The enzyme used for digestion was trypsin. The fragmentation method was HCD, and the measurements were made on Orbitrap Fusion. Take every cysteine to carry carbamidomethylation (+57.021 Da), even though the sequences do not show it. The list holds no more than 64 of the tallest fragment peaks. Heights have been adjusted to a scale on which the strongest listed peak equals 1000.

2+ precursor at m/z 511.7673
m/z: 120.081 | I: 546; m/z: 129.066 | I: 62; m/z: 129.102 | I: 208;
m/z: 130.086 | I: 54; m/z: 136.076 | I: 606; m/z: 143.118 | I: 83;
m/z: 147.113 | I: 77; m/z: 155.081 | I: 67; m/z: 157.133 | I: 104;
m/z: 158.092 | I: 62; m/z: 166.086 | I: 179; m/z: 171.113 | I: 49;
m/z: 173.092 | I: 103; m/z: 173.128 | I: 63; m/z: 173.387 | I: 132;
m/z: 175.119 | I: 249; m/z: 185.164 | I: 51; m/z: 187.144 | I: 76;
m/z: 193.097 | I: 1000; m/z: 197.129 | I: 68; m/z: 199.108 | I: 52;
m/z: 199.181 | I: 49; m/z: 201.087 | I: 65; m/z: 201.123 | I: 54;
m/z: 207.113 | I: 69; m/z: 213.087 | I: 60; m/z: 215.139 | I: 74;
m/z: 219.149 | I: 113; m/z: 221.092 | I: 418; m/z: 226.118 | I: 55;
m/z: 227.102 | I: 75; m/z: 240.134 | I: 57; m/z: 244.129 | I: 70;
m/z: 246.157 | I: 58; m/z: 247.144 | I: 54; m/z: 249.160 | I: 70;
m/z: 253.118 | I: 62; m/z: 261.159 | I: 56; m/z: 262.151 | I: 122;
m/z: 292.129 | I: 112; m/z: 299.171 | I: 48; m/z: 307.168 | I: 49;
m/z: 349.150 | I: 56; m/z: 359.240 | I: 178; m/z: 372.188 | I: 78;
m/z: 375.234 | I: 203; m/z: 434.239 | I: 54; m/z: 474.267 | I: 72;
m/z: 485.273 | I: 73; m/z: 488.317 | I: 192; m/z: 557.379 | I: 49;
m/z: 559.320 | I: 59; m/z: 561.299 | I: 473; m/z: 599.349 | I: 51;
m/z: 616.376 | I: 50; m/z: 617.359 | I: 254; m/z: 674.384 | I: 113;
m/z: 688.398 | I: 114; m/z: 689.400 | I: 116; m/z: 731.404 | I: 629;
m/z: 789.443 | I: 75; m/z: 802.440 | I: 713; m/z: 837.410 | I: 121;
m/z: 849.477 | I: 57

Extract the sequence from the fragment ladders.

The neutral mass of the precursor (m/z 511.7673, 2+) is 1021.520 Da.

The y ladder begins at 19.018 (water plus a proton) and is read from the C-terminus:
y1 175.119: +156.101 = R
y2 246.157: +71.038 = A
y3 359.240: +113.083 = L/I
y4 474.267: +115.027 = D
y5 561.299: +87.032 = S
y6 674.384: +113.085 = L/I
y7 731.404: +57.020 = G
y8 802.440: +71.036 = A
The gap from the last y ion to the whole peptide (MH+) is 220.09, which corresponds to tentatively G + Y, order unknown

b ladder, read from the N-terminal end, beginning with a proton (1.007):
b2 221.092: +220.085 = tentatively G + Y, order unknown
b3 292.129: +71.037 = A
b4 349.150: +57.021 = G

Combined: [220.085]AGLSDLAR. These steps give only the mass of each gap. Leu and Ile weigh the same, so both are written L.

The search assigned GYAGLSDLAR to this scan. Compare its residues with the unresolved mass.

- GY: calculated 220.085, observed 220.085
Whole peptide: calculated 1021.519 Da, measured 1021.520.

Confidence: almost certain, 99%
Peaks accounted for: 175.119 y1 | 246.157 y2 | 359.240 y3 | 474.267 y4 | 561.299 y5 | 674.384 y6 | 731.404 y7 | 802.440 y8 | 221.092 b2 | 292.129 b3 | 349.150 b4 | 158.092 y1-NH3 | 193.097 a2 | 129.066 AG internal | 143.118 GL-CO internal | 171.113 GL internal | 173.128 LS-CO internal | 201.123 LS internal | 136.076 imm Y
Likely interfering peptide: NKEIQETAEILSR/3 at m/z 510.94, with 262.151 y2 | 372.188 b3 | 375.234 y3 | 485.273 b4 | 488.317 y4 | 617.359 y5 | 688.398 y6 | 789.443 y7